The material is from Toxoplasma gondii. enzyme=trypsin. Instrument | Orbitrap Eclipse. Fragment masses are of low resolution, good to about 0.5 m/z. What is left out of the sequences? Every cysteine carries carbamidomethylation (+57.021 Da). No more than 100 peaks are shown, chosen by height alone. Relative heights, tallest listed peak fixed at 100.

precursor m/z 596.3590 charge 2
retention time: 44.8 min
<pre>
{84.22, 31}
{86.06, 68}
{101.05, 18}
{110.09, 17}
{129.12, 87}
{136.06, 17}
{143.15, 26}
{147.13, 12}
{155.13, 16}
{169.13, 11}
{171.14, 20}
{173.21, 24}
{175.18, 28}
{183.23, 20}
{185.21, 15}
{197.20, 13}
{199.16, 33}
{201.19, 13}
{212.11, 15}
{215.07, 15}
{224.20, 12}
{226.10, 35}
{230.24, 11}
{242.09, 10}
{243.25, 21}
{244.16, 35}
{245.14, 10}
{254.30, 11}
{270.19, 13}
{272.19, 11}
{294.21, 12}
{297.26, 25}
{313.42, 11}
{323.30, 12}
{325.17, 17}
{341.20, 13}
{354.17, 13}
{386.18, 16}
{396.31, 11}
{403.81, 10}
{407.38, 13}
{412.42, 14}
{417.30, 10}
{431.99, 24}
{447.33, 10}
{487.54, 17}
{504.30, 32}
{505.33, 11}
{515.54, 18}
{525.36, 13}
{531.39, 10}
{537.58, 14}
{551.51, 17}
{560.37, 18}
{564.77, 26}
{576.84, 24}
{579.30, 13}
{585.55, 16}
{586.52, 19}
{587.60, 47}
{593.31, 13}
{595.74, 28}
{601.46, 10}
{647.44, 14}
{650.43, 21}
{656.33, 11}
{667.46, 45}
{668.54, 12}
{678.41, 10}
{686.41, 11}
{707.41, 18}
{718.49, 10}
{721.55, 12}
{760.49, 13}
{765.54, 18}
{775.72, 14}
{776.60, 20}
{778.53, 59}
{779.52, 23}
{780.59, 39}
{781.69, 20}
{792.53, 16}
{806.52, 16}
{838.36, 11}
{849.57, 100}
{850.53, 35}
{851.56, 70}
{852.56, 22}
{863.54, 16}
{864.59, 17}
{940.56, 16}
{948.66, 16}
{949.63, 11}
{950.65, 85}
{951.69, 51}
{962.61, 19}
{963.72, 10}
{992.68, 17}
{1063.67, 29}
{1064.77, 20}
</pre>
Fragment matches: 175.18 [y1], 504.30 [y4], 667.46 [y5], 780.59 [y6], 851.56 [y7], 950.65 [y8], 1063.67 [y9], 341.20 [b3], 412.42 [b4], 650.43 [y5-NH3], 224.20 [b2-H2O], 323.30 [b3-H2O], 313.42 [a3], 587.60 [precursor-H2O++], 86.06 [imm L/I], 505.33 [y4 M+1], 668.54 [y5 M+1], 781.69 [y6 M+1], 852.56 [y7 M+1], 951.69 [y8 M+1], 1064.77 [y9 M+1]
Likeliest peptide: KLVALYLSER
Probability: 99%
Mods: none
Molecular formula: C55H94N14O15
Calculated mass: 1190.7023 Da
Share of listed intensity explained: 30%
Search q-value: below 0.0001
Protein match: Uncharacterized protein (TGME49_246720, A0A125YIW9)
Location: 319-328
Taxon: Toxoplasma gondii
Observed mass: 1190.703 Da
Order not fixed by the main ion series: L7-E9